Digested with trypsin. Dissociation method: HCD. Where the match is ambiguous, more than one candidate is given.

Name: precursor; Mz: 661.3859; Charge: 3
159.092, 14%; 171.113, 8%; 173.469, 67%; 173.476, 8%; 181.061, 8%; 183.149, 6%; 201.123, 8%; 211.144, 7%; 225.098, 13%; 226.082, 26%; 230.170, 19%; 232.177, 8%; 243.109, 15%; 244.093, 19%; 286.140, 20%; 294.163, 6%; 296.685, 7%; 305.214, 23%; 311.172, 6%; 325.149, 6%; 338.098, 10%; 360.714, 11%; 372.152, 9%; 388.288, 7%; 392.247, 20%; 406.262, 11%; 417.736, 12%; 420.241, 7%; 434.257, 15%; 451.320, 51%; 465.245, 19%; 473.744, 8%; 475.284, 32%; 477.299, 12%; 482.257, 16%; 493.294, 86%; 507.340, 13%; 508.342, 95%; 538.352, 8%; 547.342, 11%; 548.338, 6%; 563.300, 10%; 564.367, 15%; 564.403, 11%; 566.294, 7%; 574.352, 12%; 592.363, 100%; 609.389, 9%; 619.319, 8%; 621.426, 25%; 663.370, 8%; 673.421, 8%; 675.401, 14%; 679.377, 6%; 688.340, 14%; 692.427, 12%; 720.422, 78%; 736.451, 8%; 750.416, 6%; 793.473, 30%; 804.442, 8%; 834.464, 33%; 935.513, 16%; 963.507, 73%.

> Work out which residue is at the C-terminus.
Lysine [K].

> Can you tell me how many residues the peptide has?
Its length is 13 residues.

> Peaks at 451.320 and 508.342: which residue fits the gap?
The step is 57.022; glycine (G) has residue mass 57.021 and matches it.

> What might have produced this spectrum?
(itraq8)-STVQNEILGDLGK(itraq8)
Confidence in the match: 99%

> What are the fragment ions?
592.363 (b3), 508.342 (y2), 493.294 (b2), 720.422 (b4), 963.507 (b6), 451.320 (y1), 834.464 (b5), 475.284 (b2-H2O), 793.473 (y5), 226.082 (int. NE-H2O), 621.426 (y3), 305.214 (whole tag), 286.140 (int. LGD), 392.247 (b1), 244.093 (int. NE), 935.513 (a6), 564.367 (a3), 243.109 (int. QN), 574.352 (b3-H2O), 692.427 (a4), 372.152 (int. QNE), 736.451 (y4), 171.113 (int. LG), 201.123 (int. TV)